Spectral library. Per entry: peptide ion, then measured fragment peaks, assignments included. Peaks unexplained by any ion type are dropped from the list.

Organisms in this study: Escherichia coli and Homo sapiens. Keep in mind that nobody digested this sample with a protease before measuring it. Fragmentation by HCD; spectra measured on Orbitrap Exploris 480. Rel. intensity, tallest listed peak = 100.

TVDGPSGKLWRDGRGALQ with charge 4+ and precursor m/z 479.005
<130.051, 6> = y(1)-NH3
<147.077, 9> = y(1)
<173.129, 100> = a(2)
<201.123, 16> = b(2)
<474.508, 9> = prec-H2O++++
<514.283, 31> = y(14)+++
<529.785, 5> = y(9)++
<533.290, 39> = y(15)+++
<571.634, 35> = y(16)+++
<586.326, 12> = y(10)++
<601.341, 5> = y(6)
<650.377, 6> = y(11)++
<670.362, 6> = y(12)-NH3++
<678.878, 25> = y(12)++
<713.384, 10> = y(13)-H2O++
<722.396, 45> = y(13)++
<770.921, 19> = y(14)++
<799.428, 12> = y(15)++
<856.950, 8> = y(16)++
Match probability: 99%